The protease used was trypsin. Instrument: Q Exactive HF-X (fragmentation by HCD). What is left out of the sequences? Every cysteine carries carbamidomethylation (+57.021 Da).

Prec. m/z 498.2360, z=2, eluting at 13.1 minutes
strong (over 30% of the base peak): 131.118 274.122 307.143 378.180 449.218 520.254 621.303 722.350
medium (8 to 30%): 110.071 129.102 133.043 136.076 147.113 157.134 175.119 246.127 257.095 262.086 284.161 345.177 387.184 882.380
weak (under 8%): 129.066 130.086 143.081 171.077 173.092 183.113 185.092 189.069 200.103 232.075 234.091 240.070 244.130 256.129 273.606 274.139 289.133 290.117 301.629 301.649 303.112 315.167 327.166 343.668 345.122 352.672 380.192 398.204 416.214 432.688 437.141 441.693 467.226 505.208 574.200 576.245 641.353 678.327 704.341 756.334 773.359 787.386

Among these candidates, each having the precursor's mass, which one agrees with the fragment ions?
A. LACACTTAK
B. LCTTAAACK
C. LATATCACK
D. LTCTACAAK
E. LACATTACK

B
Matching the b and y ions to the spectrum gives 3 for A, 10 for B, 5 for C, 6 for D and 5 for E.

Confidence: 0.99
Ions assigned:
- 129.102: y1-H2O+
- 130.086: y1-NH3+
- 133.043: imm(C(cam))
- 143.081: int(AA)
- 147.113: y1+
- 173.092: int(TA)
- 232.075: int(AC)
- 234.091: int(CT-CO)
- 244.130: int(TAA)
- 246.127: a2+
- 256.129: int(TTA-H2O)
- 262.086: int(CT)
- 274.122: b2+
- 274.139: int(TTA)
- 289.133: y2-H2O+
- 290.117: y2-NH3+
- 303.112: int(AAC)
- 307.143: y2+
- 315.167: int(TAAA)
- 345.177: int(TTAA)
- 352.672: y7-H2O++
- 378.180: y3+
- 432.688: y8-H2O++
- 441.693: y8++
- 449.218: y4+
- 520.254: y5+
- 621.303: y6+
- 704.341: y7-H2O+
- 722.350: y7+
- 882.380: y8+